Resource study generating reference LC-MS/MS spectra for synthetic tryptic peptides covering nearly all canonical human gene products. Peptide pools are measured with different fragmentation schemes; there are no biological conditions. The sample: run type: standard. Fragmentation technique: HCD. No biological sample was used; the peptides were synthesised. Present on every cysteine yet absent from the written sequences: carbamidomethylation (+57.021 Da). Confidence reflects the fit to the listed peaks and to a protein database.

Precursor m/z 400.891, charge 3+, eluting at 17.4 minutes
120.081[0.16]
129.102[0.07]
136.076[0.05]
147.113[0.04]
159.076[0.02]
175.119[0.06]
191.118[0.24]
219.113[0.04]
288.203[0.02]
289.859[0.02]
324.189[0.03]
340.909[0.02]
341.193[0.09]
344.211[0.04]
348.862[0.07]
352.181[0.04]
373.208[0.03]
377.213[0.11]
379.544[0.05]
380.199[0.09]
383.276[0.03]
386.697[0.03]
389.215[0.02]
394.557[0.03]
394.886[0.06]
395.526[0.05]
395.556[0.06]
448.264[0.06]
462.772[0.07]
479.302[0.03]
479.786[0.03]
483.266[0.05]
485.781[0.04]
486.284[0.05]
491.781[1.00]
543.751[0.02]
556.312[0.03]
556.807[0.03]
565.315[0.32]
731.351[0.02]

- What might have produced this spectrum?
  AFSNRSHLIR
Conf.: high

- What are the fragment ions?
  immonium F at 120.081 | y1 at 175.119 | a2 at 191.118 | b2 at 219.113 | y2 at 288.203 | y9(3+) at 377.213 | y3-H2O at 383.276 | precursor-H2O(3+) at 394.886 | y7(2+) at 448.264 | y8-NH3(2+) at 483.266 | y8(2+) at 491.781 | y9-H2O(2+) at 556.312 | y9-NH3(2+) at 556.807 | y9(2+) at 565.315